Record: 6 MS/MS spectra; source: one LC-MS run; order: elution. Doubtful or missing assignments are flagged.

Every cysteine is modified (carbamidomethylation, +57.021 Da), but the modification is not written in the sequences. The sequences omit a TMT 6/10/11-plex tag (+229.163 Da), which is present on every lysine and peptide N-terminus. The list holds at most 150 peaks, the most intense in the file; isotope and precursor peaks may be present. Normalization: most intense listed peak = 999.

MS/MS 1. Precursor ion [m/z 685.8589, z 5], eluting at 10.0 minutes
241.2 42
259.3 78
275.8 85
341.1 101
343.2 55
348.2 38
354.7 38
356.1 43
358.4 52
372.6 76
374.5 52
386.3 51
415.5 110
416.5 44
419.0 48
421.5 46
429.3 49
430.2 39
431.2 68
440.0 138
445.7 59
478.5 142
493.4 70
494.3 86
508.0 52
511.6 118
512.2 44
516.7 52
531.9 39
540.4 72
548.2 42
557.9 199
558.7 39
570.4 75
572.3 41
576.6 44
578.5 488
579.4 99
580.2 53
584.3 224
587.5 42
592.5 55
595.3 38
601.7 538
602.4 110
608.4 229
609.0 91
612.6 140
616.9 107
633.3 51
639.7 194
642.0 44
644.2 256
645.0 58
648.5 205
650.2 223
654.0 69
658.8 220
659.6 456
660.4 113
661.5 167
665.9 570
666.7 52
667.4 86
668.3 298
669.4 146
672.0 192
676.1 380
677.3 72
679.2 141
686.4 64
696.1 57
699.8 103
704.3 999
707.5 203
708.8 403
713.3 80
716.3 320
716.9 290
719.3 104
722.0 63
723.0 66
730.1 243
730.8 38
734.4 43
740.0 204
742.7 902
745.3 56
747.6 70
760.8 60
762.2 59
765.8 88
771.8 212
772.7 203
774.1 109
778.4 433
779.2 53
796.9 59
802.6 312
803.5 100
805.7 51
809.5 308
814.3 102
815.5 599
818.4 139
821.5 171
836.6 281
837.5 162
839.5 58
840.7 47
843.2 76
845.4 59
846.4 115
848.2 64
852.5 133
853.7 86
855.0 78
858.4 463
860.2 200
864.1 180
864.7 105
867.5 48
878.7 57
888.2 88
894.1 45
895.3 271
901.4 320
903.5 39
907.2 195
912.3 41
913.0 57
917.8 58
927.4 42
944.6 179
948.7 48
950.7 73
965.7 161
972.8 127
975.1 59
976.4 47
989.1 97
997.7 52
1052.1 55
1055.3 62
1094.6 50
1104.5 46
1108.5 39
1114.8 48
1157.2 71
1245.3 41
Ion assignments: 358.4: b1 | 494.3: y4-NH3 | 557.9: y9++ | 578.5: b3 | 579.4: b3 13C | 648.5: y5 | 658.8: y11++ | 707.5: b4 | 716.3: y12++ | 774.1: y13++ | 778.4: y20+++ | 802.6: y14++ | 818.4: b5-H2O | 836.6: b5 | 837.5: b5 13C | 860.2: y15++ | 864.1: y22+++ | 907.2: y23+++ | 1094.6: b7
Call: QGYEEEEDDDDDDGDDDSTEHVHQAHR with a calcium ion in place of two protons (+37.947 Da) (unlocalised) (confidence 90%)

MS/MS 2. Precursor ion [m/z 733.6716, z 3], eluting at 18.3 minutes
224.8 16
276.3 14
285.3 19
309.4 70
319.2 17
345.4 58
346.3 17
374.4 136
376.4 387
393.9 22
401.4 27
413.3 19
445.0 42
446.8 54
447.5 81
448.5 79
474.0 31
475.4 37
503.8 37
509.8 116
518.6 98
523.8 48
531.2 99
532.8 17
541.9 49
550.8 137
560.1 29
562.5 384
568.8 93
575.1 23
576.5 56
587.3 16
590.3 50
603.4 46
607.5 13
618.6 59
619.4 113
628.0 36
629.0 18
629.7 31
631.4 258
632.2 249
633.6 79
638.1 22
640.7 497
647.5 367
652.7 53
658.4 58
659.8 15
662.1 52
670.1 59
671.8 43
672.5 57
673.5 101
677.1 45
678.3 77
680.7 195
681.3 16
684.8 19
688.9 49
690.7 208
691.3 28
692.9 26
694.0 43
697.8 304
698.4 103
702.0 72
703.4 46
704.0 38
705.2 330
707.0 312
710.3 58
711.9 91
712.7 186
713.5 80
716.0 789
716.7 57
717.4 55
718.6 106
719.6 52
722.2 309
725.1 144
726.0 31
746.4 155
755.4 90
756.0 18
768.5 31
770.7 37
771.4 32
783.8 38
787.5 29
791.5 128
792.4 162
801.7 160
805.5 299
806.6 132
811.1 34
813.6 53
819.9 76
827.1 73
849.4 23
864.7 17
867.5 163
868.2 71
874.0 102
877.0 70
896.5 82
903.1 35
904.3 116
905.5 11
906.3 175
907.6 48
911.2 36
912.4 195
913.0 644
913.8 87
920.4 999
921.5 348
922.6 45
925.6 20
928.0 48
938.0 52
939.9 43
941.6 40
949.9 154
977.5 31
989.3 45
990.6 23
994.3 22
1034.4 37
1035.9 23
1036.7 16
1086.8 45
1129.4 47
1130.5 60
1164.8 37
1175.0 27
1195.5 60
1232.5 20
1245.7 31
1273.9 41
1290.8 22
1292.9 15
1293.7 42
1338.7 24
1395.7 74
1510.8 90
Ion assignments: 376.4: y1 | 447.5: y2 | 518.6: y7++ | 562.5: y3 | 631.4: y9-H2O++ | 640.7: y9++ | 647.5: b9++ | 673.5: y4-NH3 | 690.7: y4 | 697.8: b10++ | 705.2: y10++ | 746.4: b11-H2O++ | 755.4: b11++ | 787.5: y5-H2O | 791.5: b5 | 805.5: y5 | 806.6: y5 13C | 906.3: y6 | 912.4: b14++ | 920.4: b6 | 921.5: b6 13C | 1293.7: b9
Call: SEESEEPM(ox)ETDQN(deam)AK (confidence 85%); else SEESEEPM(ox)ETDQ(deam)NAK (confidence 5%); else SEESEEP(ox)METDQN(deam)AK (confidence 5%)
Bonds covered: 9 of 14

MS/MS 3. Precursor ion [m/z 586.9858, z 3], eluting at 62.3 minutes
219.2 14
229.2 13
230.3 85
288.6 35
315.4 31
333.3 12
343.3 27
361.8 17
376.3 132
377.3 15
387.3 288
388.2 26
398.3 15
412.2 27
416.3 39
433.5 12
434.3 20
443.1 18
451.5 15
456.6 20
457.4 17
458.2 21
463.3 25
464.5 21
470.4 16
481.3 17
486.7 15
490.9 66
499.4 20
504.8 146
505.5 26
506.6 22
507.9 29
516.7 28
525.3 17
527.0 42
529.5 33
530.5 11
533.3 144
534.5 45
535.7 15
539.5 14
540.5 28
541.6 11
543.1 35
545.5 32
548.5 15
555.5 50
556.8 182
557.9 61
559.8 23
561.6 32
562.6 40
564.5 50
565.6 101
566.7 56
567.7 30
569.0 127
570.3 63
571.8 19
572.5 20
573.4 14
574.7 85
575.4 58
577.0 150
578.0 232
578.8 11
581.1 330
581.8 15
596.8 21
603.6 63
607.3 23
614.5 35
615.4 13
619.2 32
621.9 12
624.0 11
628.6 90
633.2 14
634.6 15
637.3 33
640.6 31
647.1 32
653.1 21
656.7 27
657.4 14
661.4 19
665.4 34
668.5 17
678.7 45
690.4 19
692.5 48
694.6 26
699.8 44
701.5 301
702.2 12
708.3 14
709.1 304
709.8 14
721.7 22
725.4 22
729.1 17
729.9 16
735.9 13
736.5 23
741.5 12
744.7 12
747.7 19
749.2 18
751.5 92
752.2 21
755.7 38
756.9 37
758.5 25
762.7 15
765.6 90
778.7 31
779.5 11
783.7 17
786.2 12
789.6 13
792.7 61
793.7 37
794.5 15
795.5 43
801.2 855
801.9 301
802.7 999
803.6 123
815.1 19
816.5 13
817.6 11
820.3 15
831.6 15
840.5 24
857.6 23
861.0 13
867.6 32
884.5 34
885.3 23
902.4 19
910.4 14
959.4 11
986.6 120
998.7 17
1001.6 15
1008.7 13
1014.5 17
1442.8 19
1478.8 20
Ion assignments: 315.4: a1 | 343.3: b1 | 376.3: y1 | 377.3: y1 13C | 504.8: b7++ | 581.1: precursor-H2O+++ | 628.6: b9++ | 665.4: y9++ | 692.5: b10++ | 709.1: y10++ | 751.5: y4 | 758.5: b5 | 857.6: b6
Call: LSSQLVESCQK + a sodium ion in place of a proton (+21.982 Da) (site open) (confidence 90%)

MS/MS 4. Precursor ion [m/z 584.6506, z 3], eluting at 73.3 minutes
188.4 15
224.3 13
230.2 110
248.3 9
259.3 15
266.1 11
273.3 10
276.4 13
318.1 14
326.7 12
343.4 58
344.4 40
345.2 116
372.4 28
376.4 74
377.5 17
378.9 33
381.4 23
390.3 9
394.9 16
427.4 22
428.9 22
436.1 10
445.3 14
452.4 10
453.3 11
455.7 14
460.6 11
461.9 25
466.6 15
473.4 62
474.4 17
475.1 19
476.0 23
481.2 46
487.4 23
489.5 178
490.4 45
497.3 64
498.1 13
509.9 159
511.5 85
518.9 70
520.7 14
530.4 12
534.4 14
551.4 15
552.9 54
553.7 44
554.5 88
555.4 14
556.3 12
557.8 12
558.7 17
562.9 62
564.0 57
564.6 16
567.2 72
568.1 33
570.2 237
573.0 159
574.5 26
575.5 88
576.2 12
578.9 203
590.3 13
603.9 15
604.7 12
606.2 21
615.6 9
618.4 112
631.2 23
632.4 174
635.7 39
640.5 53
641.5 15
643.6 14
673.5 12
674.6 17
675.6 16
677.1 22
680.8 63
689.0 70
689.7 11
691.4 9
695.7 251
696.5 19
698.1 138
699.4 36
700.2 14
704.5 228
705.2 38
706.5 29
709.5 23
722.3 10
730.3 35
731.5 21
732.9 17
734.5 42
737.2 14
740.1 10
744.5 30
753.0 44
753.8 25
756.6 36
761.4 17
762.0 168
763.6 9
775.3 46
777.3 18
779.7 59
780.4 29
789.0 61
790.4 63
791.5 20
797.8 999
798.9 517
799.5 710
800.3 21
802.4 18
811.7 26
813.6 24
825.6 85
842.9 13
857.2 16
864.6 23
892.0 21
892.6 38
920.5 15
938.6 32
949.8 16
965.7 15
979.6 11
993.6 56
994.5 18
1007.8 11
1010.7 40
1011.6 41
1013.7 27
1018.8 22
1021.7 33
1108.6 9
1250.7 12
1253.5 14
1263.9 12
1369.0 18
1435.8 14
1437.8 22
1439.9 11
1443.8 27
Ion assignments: no ion series assigned
Call: no peptide assigned

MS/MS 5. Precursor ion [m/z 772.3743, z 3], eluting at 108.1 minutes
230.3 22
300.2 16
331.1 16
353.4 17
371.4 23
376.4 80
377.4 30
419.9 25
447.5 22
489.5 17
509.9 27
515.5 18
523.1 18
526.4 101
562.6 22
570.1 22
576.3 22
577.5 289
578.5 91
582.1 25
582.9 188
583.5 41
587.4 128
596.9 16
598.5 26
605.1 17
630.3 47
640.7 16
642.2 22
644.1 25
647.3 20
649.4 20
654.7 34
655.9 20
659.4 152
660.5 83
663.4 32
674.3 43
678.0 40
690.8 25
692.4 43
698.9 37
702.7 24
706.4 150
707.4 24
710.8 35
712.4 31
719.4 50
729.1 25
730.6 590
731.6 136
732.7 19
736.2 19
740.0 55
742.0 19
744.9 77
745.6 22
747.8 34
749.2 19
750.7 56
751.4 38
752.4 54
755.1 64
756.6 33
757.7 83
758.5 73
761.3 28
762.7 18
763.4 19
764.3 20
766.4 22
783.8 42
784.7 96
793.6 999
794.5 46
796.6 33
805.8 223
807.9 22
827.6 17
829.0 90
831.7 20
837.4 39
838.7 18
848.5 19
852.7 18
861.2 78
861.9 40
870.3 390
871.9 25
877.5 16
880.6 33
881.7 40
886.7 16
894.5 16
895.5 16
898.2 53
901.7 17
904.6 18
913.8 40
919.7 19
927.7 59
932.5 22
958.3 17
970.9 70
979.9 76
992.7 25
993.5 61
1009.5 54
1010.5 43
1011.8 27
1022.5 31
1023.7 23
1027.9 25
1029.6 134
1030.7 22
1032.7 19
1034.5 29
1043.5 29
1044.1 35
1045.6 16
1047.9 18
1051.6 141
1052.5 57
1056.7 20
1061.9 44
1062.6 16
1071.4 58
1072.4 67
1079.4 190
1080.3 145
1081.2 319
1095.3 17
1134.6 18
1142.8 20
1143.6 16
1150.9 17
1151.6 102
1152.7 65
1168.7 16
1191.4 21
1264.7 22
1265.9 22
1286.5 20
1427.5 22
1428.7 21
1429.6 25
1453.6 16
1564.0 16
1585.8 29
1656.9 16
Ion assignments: no ion series assigned
Call: none found

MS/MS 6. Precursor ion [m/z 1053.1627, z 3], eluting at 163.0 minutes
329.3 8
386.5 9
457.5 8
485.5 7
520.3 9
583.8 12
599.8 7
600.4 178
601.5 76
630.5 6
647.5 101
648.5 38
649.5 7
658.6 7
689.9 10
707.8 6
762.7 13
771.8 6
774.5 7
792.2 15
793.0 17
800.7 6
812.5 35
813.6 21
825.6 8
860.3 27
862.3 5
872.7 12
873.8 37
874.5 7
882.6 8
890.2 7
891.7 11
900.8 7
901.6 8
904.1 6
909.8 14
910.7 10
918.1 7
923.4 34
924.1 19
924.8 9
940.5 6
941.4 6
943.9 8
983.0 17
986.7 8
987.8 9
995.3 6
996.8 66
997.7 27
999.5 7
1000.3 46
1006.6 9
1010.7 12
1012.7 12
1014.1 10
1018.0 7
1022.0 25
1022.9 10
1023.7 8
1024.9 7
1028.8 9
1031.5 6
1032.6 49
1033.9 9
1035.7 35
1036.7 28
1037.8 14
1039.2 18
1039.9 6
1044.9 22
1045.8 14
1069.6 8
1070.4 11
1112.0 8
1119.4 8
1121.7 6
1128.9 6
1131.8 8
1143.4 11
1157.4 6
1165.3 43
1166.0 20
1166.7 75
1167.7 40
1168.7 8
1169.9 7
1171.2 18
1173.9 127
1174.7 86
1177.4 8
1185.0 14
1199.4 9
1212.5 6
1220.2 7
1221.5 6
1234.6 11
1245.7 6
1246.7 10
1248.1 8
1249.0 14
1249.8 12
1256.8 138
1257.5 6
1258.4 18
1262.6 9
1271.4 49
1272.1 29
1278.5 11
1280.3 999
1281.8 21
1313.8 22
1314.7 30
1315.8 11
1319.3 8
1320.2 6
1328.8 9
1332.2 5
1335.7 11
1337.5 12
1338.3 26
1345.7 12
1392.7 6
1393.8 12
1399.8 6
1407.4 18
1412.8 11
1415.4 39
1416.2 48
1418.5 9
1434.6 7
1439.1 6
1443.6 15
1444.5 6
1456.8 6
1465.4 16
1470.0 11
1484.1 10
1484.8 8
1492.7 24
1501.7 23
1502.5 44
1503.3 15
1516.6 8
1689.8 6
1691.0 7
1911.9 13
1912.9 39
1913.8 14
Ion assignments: 600.4: b4 | 601.5: b4 13C | 647.5: y6 | 648.5: y6 13C | 812.5: b6 | 813.6: b6 13C | 873.8: b13++ | 996.8: b15++ | 1166.7: y10 | 1167.7: y10 13C | 1173.9: y19++ | 1313.8: y11 | 1415.4: y24++
Call: VGVDPDQETYINYVFPCFDSAQSVR, carrying a sodium ion in place of a proton (+21.982 Da) at an undetermined site (confidence 40%); else anything else (confidence 60%)

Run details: The sample analysed here came from Mus musculus. Cross-sectional aging study of hearts from genetically diverse Diversity Outbred mice at 6, 12 and 18 months of age, combining transcriptome and TMT proteome data to find age-related changes and genetic loci modulating them. Ten mice of mixed age and sex were labelled per TMT 10-plex batch, and each batch was fractionated. Sample details: strain: Diversity Outbred; material: heart; mixed in run: 10 mice of ages 6, 12 and 18 months, both sexes. The digest was prepared with trypsin. Mass spectrometer Orbitrap Fusion, fragmentation CID. Fragment masses are of low resolution, good to about 0.5 m/z.